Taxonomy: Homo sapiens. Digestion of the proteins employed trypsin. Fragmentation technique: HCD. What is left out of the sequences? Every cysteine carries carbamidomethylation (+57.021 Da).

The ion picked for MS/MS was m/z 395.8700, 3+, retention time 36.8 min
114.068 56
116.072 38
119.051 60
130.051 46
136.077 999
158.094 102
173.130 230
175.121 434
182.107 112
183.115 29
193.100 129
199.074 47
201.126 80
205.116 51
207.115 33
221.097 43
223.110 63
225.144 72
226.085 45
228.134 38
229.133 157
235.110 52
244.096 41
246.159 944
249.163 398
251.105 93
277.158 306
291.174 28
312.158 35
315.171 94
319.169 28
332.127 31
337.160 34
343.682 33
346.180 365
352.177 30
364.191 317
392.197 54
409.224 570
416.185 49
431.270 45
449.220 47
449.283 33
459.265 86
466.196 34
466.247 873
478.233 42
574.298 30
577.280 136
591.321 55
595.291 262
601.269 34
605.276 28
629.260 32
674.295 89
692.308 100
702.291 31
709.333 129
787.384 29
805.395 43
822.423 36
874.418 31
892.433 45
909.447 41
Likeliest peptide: IYSLNEGYAR
Match confidence: 99%
Modifications: none | Elemental formula: C53H80N14O17 | Calculated monoisotopic mass: 1184.5826 Da | Mass error: +4.7 ppm | Observed mass: 1184.588 Da | Residues the ladder does not order: I1-Y2
Interpreted peaks: 136.077 (immonium Y), 158.094 (y1-NH3), 173.130 (int. SL-CO), 175.121 (y1), 183.115 (int. SL-H2O), 201.126 (int. SL), 205.116 (y3++), 207.115 (int. YA-CO), 223.110 (int. YS-CO), 226.085 (int. NE-H2O), 229.133 (y2-NH3), 235.110 (int. YA), 244.096 (int. NE), 246.159 (y2), 249.163 (a2), 251.105 (int. YS), 277.158 (b2), 315.171 (int. SLN), 346.180 (b3-H2O), 364.191 (b3), 392.197 (y3-NH3), 409.224 (y3), 449.220 (y4-NH3), 459.265 (b4-H2O), 466.247 (y4), 478.233 (int. YSLN), 574.298 (b5-NH3), 577.280 (y5-H2O), 591.321 (b5), 595.291 (y5), 692.308 (y6-NH3), 709.333 (y6), 805.395 (y7-NH3), 822.423 (y7), 892.433 (y8-NH3), 909.447 (y8)